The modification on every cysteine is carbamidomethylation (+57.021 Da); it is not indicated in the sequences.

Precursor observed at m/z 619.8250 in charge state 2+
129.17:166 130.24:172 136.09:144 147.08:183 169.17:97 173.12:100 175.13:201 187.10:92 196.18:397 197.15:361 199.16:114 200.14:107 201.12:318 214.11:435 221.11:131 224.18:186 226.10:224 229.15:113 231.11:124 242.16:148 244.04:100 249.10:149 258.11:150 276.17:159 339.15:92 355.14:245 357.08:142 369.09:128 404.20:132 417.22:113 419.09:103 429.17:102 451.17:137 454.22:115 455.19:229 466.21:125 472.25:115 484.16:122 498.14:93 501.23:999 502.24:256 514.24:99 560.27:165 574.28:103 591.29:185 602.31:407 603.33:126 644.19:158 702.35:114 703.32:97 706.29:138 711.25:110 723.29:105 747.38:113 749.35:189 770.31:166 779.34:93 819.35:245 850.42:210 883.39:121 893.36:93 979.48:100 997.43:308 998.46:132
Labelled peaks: 147.08 [y1 +K] | 276.17 [y2 +E] | 404.20 [y3 +Q] | 501.23 [y4 +P] | 602.31 [y5 +T] | 749.35 [y6 +F] | 850.42 [y7 +T] | 997.43 [y8 +F] | 242.16 [b2 +QI] | 258.11 [y2-H2O] | 979.48 [y8-H2O] | 224.18 [b2-H2O] | 472.25 [b4-H2O] | 214.11 [a2] | 502.24 [y4 iso1] | 603.33 [y5 iso1] | 998.46 [y8 iso1]
Possible sequences:
#1 QIFTFTPQEK 99%
Chemical formula: C58H87N13O17
Monoisotopic mass: 1237.6343 Da
Error: +0.9 ppm
Share of listed intensity explained: 38%
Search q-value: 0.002
Protein: Phycobilisome linker polypeptide (Tery_3909, Q10XT2)
Taxon: Trichodesmium erythraeum
Specificity: one end was not made by the enzyme
Order not shown by the fragments: Q1-I2

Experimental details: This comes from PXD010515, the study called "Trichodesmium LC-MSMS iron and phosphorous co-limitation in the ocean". Source organism: Trichodesmium erythraeum IMS101. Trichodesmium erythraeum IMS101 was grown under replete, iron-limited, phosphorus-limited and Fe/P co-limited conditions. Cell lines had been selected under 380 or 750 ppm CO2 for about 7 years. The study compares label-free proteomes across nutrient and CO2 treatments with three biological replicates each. Proteins were proteolysed with trypsin. The instrument was Orbitrap Fusion. Expect fragment mass errors of up to 0.5 m/z.